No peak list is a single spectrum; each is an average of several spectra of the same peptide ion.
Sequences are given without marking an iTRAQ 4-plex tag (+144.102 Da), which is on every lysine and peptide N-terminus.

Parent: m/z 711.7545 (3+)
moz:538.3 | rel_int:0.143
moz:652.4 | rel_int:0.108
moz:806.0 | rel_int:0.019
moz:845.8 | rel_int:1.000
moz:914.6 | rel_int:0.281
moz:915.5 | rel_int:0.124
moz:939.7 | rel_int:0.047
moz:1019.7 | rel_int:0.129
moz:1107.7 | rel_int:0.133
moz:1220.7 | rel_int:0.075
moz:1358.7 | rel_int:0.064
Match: ALDSQIAALSEDIVKK
Match probability: 90%
Molecular formula: C86[13C]9H165N22[15N]3O29 | Calculated monoisotopic mass: 2132.2418 Da
Fragment assignments:
mz,ion
845.8,y13^2+
914.6,b8
915.5,b8 iso1
1019.7,y6
1358.7,b12

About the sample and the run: The biological material was derived from Arabidopsis thaliana. Fragmentation technique: CID. Fragment m/z values are accurate only to about 0.5.